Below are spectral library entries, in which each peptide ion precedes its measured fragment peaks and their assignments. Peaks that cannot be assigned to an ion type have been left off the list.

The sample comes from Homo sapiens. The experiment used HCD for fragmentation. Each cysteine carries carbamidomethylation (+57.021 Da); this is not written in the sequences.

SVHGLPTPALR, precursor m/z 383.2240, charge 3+
[456.293,100] <y4>
[359.240,40] <y3>
[175.119,31] <y1>
[159.112,30] <a2>
[195.088,21] <int. HG>
[494.273,20] <b5>
[110.072,18] <imm. H>
[381.188,18] <b4>
[636.383,17] <y6-H2O>
[308.172,15] <int. HGL>
[288.204,13] <y2>
[169.097,10] <b2-H2O>
[466.278,10] <a5>
[228.650,10] <y4 2+>
[306.156,8] <b3-H2O>
[476.261,8] <b5-H2O>
[439.266,7] <y4-NH3>
[271.177,7] <y2-NH3>
[324.167,6] <b3>
[158.093,5] <y1-NH3>
[806.487,5] <y8-H2O>
[171.113,4] <int. GL>
[143.118,4] <int. GL-CO>
[187.106,3] <b2>
[342.215,3] <y3-NH3>
[181.097,3] <int. PT-H2O>
[363.177,3] <b4-H2O>
[199.108,2] <int. PT>
[296.167,2] <b6 2+>
[237.134,2] <int. VH>
[438.282,2] <y4-H2O>
Match probability: 99%

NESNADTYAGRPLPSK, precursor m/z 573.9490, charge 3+
[738.877,100] <y14 2+>
[216.098,66] <a2>
[825.498,64] <y8>
[638.339,59] <y12 2+>
[244.093,59] <b2>
[695.361,50] <y13 2+>
[331.197,44] <y3>
[545.303,37] <y10 2+>
[988.558,34] <y9>
[1204.628,32] <y11>
[602.820,31] <y11 2+>
[226.082,30] <b2-H2O>
[754.458,29] <y7>
[147.113,25] <y1>
[202.082,25] <int. SN>
[1089.609,25] <y10>
[494.782,24] <y9 2+>
[541.338,14] <y5>
[413.250,12] <y8 2+>
[234.144,10] <y2>
[265.119,7] <int. TY>
[227.065,7] <b2-NH3>
[185.091,6] <int. PS>
[313.119,6] <b3-H2O>
[186.087,6] <int. NA>
[157.097,5] <y3-H2O 2+>
Match probability: 99%

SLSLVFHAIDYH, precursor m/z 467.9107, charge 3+
[173.129,100] <a2>
[319.141,33] <y2>
[201.124,29] <b2>
[156.077,24] <y1>
[618.290,12] <y5>
[110.072,12] <imm. H>
[301.130,9] <y2-H2O>
[755.348,9] <y6>
[300.192,8] <int. SLV>
[601.302,8] <y10 2+>
[902.416,8] <y7>
[437.215,6] <int. HAID>
[547.252,6] <y4>
[285.135,5] <int. FH>
[434.167,4] <y3>
[378.178,3] <y6 2+>
[600.278,3] <y5-H2O>
[501.247,3] <y8 2+>
[1001.486,3] <y8>
[451.711,2] <y7 2+>
[270.145,2] <b3-H2O>
[356.172,2] <int. FHA>
[209.104,2] <int. HA>
[384.203,2] <int. VFH>
[288.156,2] <b3>
[120.081,2] <imm. F>
[257.140,2] <int. FH-CO>
[455.241,1] <int. VFHA>
[136.076,1] <imm. Y>
[300.157,1] <int. AID>
[737.336,1] <y6-H2O>
[557.788,1] <y9 2+>
Match probability: 99%